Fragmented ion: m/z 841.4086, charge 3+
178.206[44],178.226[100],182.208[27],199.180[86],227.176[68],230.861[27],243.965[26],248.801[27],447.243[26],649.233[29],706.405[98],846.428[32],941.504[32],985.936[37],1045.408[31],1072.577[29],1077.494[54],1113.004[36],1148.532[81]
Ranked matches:
1) LLAAALK[+114.0429]SHSGNISC[+57.0215]MDFSSNGK, 0.35
2) LLAAALKSHSGNISC[+57.0215]MDFSSNGK[+114.0429], 0.25
3) another sequence or form, 0.40
Precursor neutral mass: 2521.204 Da
Labelled peaks, assuming the first: 199.18 = a(2) | 227.18 = b(2) | 1045.41 = y(9) | 1077.49 = y(19)++ | 1113.00 = y(20)++ | 1148.53 = y(21)++

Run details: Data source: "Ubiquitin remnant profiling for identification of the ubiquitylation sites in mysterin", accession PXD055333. Species: Homo sapiens. The sample: strain: HEK293T; material: cells; genotype: mysterin RING finger mutant (H4014N) overexpression; extract: K-ε-GG ubiquitin remnant peptide enrichment. The protein sample was treated with trypsin for digestion. MS2 spectra: HCD, acquired on Orbitrap Fusion Lumos.